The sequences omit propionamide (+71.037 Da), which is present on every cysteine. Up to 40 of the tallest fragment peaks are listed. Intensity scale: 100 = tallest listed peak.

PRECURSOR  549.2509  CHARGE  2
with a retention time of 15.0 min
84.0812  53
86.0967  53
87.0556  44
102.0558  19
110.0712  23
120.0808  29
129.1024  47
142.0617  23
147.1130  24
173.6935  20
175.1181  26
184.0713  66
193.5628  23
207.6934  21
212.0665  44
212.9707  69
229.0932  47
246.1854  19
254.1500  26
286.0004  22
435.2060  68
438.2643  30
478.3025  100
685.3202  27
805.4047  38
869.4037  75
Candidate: NNPSYM[+15.9949]EVK
Match confidence: 99%
Mods: oxidation on M6 | Molecular formula: C46H72N12O17S | Mass error: +1.2 ppm | Explained intensity: 49% | Cleavages seen: 4 of 8 | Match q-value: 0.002 | Residues whose order the peaks leave open: P3-S4, Y5-E7
Peak annotations: 84.0812 is imm(K-NH3) | 87.0556 is a1 | 102.0558 is imm(E) | 129.1024 is y1-H2O | 147.1130 is y1 | 212.0665 is b2-NH3 | 229.0932 is b2 | 246.1854 is y2 | 435.2060 is y7++ | 685.3202 is y5 | 805.4047 is y7-CH4SO | 869.4037 is y7

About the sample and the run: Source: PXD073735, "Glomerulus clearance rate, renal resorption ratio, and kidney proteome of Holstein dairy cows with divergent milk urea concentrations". The sample was sourced from Bos taurus. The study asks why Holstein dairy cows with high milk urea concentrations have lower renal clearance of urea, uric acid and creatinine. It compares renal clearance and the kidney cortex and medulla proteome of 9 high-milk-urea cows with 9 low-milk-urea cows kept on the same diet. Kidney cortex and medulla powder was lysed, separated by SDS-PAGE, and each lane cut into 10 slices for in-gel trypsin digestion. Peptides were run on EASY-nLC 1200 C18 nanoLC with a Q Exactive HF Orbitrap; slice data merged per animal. Recorded for this sample: strain: German Holstein; material: kidney cortex and medulla; medium: total mixed ration, 15% crude protein. Proteolytic enzyme: trypsin. Instrument of acquisition: Q Exactive HF.